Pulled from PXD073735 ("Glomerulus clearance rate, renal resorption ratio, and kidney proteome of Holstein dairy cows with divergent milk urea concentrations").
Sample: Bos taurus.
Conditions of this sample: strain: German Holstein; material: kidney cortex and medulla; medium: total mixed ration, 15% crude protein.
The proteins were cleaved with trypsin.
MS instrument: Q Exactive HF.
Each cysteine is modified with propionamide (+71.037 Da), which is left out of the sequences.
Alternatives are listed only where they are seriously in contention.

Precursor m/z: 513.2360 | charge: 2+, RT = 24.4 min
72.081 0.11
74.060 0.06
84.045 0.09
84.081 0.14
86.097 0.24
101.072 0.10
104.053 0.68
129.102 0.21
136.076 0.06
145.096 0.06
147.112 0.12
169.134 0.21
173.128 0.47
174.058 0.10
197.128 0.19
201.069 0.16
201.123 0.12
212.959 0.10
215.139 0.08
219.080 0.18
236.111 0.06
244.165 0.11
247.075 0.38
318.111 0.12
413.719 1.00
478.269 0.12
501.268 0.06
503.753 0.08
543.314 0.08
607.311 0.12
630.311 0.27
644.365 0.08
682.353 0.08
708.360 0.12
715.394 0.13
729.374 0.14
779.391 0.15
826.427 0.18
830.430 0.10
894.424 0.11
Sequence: MDATEAM(ox)IK - 99%
Formula: C41H72N10O16S2; Calculated mass: 1024.4569 Da; Error: +0.5 ppm; Explained intensity: 45%; Bonds covered: 6 of 8; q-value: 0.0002; Source protein: Angiotensin-converting enzyme (ACE, P12820); Location: 904-912; Organism: Bos taurus; Measured neutral mass: 1024.457 Da; Residues the ladder does not order: A6-I8
Marked peaks: {"74.060": "imm T", "84.045": "imm E-H2O", "84.081": "imm K-NH3", "86.097": "imm L/I", "104.053": "imm M", "129.102": "y1-H2O+", "147.112": "y1+", "219.080": "a2+", "247.075": "b2+", "318.111": "b3+", "478.269": "y4+", "543.314": "y5-CH4SO+", "607.311": "y5+", "644.365": "y6-CH4SO+", "708.360": "y6+", "715.394": "y7-CH4SO+", "779.391": "y7+", "894.424": "y8+"}